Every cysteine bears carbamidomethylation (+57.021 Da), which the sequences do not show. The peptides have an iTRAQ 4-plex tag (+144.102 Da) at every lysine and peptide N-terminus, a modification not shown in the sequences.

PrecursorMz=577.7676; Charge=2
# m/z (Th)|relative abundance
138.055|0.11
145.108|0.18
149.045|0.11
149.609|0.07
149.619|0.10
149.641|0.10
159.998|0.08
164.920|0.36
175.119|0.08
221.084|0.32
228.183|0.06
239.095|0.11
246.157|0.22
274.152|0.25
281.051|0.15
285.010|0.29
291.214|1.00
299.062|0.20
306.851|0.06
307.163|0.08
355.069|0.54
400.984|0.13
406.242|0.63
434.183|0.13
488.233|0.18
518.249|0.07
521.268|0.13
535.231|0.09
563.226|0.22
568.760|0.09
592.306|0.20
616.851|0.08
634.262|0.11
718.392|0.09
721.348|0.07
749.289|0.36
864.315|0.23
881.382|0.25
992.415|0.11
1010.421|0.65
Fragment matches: 145.108 [whole tag], 246.157 [a1], 274.152 [b1], 291.214 [y1], 406.242 [y2], 434.183 [b2], 521.268 [y3], 535.231 [a3], 563.226 [b3], 568.760 [parent-H2O++], 592.306 [y4], 634.262 [b4], 721.348 [y5], 749.289 [b5], 864.315 [b6], 881.382 [y6]
Match: ECEADDK
Estimated probability: 0.99
Precursor error: +3.6 ppm
Intensity explained: 50%
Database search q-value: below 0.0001
From protein: A disintegrin and metallopeptidase domain 3 (Adam3, F8VQ03)
Location: 622-628
Organism: Mus musculus
Residues the ladder does not order: none

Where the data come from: Species of origin: Mus musculus. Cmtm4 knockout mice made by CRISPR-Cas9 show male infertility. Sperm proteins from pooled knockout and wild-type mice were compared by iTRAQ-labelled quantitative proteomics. Conditions of this sample: material: sperm; itraq mix: Cmtm4 knockout and wild type. For digestion, trypsin was used. For these measurements the instrument was Q Exactive.